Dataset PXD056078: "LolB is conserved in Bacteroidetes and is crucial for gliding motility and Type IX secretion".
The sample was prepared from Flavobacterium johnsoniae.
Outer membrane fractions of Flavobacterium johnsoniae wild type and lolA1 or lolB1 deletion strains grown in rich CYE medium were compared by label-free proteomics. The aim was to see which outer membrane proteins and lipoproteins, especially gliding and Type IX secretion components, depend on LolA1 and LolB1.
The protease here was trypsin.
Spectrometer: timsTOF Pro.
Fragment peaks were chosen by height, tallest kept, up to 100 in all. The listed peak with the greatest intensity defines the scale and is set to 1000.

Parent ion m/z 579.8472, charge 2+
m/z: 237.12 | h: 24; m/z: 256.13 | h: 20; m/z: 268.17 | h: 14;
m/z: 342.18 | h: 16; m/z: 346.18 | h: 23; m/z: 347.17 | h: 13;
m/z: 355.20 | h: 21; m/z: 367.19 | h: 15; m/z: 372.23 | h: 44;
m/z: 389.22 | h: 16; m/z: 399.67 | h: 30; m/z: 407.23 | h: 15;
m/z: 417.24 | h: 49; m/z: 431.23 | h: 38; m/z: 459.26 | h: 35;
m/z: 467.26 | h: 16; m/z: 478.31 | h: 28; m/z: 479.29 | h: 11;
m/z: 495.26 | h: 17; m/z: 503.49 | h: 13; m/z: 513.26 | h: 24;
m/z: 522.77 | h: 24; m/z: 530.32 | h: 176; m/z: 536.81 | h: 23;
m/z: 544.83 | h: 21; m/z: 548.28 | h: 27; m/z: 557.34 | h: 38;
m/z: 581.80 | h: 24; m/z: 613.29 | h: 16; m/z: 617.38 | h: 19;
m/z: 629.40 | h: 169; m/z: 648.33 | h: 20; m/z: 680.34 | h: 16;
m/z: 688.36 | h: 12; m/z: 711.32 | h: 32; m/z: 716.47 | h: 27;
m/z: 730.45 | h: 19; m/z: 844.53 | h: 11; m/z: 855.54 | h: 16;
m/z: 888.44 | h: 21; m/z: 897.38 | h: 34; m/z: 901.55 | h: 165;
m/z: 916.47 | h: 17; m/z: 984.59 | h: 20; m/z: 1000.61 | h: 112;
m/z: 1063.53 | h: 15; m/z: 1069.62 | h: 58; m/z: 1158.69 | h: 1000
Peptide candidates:
1. ASVSK(+57.02)VIIER [75%]
Identified fragments:
417.24	y(3)
530.32	y(4)
629.40	y(5)
901.55	y(7)
1000.61	y(8)
855.54	b(8)
984.59	b(9)
1069.62	y(9)-H2O
513.26	b(5)-NH3
1158.69	p
372.23	int VSK(+57.02)
459.26	int SVSK(+57.02)